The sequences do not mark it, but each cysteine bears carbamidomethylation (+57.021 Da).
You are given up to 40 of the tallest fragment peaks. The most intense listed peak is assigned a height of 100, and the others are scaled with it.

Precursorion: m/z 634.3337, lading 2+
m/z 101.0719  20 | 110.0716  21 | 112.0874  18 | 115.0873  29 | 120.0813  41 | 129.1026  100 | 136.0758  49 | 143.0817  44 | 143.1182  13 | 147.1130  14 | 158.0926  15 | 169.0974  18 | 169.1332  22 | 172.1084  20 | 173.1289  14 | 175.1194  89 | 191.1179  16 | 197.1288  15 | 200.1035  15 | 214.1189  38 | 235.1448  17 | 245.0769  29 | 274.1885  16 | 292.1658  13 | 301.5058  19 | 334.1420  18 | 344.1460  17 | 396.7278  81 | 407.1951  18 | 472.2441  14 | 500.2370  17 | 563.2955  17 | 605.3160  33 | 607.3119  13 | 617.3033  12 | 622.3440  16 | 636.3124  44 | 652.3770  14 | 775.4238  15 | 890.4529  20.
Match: AAAFDAVGAYRR
Posterior probability: 90%
Could also be: none in contention
Mods: none; Formula: C56H86N18O16; Error: +4.7 ppm; Matched intensity: 50%; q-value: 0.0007; Observed mass: 1266.653 Da
Interpreted peaks: 175.12: y1 | 396.73: y7++ | 136.08: immonium Y | 143.08: b2 | 120.08: immonium F | 214.12: b3 | 605.32: y5-NH3 | 115.09: a2 | 890.45: y8-NH3 | 334.14: internal AFD | 112.09: immonium R-NH3 | 563.30: y10++ | 622.34: y5 | 158.09: y1-NH3 | 775.42: y7-NH3

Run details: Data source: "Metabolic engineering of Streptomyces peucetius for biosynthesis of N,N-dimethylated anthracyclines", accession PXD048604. Sample origin: Streptomyces peucetius subsp. caesius. Digestion: trypsin. Peptides were fragmented with HCD and the spectra were recorded on Q Exactive HF.